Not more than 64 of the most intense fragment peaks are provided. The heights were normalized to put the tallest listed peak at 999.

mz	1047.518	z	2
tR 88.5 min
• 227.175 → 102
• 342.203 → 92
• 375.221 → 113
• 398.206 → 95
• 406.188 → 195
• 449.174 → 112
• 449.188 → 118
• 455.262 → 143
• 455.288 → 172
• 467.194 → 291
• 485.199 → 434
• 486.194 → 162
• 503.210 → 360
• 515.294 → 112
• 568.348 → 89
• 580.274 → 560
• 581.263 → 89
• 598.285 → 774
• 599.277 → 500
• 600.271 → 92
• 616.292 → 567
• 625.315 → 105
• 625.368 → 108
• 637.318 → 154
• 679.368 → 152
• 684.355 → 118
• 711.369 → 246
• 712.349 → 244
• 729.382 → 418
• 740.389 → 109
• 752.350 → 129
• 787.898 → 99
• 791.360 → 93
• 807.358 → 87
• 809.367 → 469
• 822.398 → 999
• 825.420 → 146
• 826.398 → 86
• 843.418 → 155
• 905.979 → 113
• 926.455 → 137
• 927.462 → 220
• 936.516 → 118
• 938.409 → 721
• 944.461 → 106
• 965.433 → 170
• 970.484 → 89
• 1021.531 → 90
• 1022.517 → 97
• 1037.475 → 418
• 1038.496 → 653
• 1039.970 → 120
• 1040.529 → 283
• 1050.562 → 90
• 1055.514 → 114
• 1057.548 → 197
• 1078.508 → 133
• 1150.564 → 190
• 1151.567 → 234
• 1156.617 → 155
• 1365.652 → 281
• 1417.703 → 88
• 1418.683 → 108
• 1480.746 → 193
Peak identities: y3+ 375.22 | y5+ 637.32 | y6+ 752.35 | y7+ 809.37 | y8+ 938.41 | y9+ 1037.48 | y10+ 1150.56 | y12+ 1365.65 | b5+ 503.21 | b6+ 616.29 | b7+ 729.38 | b8+ 843.42 | b9+ 944.46 | b10+ 1057.55 | b11+ 1156.62 | y7-H2O+ 791.36 | y14-NH3++ 787.90 | b5-H2O+ 485.20 | b6-H2O+ 598.29 | b7-H2O+ 711.37 | b8-NH3+ 826.40 | b9-H2O+ 926.46 | b10-NH3+ 1040.53 | parent-H2O++ 1038.50 | internal IL 227.18 | internal LVE 342.20 | y10+ iso1 1151.57
Candidate peptides:
- [+57.0215]-EASSAILNTLVEGDFDLDK [low, 50%]
- E[+57.0215]ASSAILNTLVEGDFDLDK [very low, 15%]
These differ only in where the modification sits.
Neutral mass: 2093.021 Da

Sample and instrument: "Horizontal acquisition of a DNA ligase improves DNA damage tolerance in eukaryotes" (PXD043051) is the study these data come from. Organism: Adineta vaga. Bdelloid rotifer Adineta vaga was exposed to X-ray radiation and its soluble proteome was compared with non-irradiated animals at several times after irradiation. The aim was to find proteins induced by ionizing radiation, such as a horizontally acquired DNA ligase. Sample conditions: material: whole animal soluble protein extract. Protease used: trypsin. The spectra were recorded on timsTOF Pro.